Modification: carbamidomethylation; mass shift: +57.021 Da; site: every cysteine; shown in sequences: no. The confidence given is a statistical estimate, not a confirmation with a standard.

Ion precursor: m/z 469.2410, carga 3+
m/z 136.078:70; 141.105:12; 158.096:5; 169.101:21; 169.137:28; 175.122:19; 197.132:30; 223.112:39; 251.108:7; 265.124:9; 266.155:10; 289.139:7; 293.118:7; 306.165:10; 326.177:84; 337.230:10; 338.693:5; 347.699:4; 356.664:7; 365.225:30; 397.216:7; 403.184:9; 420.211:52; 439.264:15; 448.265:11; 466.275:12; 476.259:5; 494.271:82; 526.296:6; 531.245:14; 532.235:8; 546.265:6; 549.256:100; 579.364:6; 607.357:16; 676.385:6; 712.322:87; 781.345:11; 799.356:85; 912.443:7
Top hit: PAPVEVTYKNMR at M+1 [30%]; else PAPVEVTYKN[+0.9840]MR [20%]
A deamidated peptide is hard to tell from a heavier isotope of the unmodified one.
Assignments for the leading candidate:
  136.078 imm. Y
  141.105 a2
  266.155 b3
  306.165 y2
  365.225 b4
  403.184 y3-17
  420.211 y3
  476.259 b5-18

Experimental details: The sample analysed here came from Homo sapiens. Digest: trypsin. How were the ions fragmented? By HCD.